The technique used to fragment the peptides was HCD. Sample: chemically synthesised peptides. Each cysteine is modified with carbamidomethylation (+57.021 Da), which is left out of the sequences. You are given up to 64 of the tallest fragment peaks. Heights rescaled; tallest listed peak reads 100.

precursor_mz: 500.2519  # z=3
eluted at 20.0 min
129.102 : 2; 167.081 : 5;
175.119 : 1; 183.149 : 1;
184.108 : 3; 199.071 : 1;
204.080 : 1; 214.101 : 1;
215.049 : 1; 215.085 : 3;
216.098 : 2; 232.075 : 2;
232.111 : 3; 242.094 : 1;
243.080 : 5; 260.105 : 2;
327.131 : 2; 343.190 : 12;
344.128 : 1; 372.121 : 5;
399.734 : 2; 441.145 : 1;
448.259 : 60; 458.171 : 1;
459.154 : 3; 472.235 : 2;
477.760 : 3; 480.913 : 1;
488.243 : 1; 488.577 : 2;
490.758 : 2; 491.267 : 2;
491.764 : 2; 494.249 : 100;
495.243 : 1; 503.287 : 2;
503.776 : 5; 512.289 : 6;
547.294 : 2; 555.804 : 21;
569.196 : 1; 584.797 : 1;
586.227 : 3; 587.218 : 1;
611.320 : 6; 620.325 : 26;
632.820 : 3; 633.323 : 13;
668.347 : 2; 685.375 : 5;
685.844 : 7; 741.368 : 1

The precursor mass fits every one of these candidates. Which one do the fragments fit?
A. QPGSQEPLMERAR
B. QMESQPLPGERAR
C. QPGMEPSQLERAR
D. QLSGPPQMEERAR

QMESQPLPGERAR, option B.

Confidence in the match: 99%
Fragment assignments: y1 175.12, y6 685.38, y6^2+ 343.19, y7^2+ 399.73, y8^2+ 448.26, y9^2+ 512.29, y10^2+ 555.80, y11^2+ 620.33, y12^2+ 685.84, b2 260.11, y6-NH3 668.35, y9-H2O^2+ 503.29, y9-NH3^2+ 503.78, y10-NH3^2+ 547.29, y11-H2O^2+ 611.32, b2-H2O 242.09, b2-NH3 243.08, b3-NH3 372.12, b4-H2O 458.17, b4-NH3 459.15, b5-H2O 586.23, b5-NH3 587.22, a2 232.11, parent-H2O^3+ 494.25, int. SQ 216.10